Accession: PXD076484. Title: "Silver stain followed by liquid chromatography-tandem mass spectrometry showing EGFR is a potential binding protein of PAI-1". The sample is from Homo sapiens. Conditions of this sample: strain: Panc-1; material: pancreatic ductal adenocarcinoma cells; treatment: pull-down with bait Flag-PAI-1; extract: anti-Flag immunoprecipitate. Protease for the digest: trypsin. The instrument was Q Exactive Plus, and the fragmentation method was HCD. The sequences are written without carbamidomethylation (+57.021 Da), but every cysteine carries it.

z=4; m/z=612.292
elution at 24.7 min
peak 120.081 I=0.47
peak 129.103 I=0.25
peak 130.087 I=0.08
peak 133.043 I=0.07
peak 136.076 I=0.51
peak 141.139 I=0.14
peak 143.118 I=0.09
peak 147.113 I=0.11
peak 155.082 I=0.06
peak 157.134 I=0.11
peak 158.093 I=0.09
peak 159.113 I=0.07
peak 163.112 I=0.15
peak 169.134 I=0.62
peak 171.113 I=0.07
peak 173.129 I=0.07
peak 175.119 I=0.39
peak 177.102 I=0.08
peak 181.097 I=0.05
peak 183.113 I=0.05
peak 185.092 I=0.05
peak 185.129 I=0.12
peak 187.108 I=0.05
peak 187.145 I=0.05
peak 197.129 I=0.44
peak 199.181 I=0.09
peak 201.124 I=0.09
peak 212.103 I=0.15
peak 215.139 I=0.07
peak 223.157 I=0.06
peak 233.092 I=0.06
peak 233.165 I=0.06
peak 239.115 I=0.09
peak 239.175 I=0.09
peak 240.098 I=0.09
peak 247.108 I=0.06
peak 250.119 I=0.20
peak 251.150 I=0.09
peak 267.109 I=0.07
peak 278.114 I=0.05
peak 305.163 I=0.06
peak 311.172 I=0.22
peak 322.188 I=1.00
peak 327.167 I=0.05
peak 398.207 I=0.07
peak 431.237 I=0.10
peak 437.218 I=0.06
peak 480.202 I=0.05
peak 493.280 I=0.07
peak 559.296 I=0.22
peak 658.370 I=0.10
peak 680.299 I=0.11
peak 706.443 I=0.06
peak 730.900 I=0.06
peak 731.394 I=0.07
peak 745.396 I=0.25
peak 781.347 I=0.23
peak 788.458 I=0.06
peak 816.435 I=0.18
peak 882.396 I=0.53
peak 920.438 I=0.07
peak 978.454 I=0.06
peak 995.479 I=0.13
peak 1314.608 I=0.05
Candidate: [Delta:H(2)C(2)]-VANYCSTHLLEHITTNEDFR - good, 85%
Modified residues: an acetaldehyde adduct on the N-terminus
Explained intensity: 62%
Source protein: Protein phosphatase 1B (PPM1B, O75688)
Position in protein: 67-86
Protein's organism: Homo sapiens
Order not fixed by the main ion series: V1-A2, Y4-H8, L9-E11, N16-E17
Fragment assignments:
imm(F): 120.081
imm(C(cam)): 133.043
imm(Y): 136.076
y1-NH3: 158.093
a2: 169.134
y1: 175.119
int(IT-CO): 187.145
b2: 197.129
int(IT): 215.139
int(HL-CO): 223.157
int(TH): 239.115
int(NY-CO): 250.119
int(HL): 251.150
int(EH): 267.109
int(NY): 278.114
y2-NH3: 305.163
b3: 311.172
y2: 322.188
y3: 437.218
b8^2+: 480.202
int(HLLE): 493.280
y5: 680.299
y6: 781.347
y7: 882.396
y8-NH3: 978.454
y8: 995.479
b11: 1314.608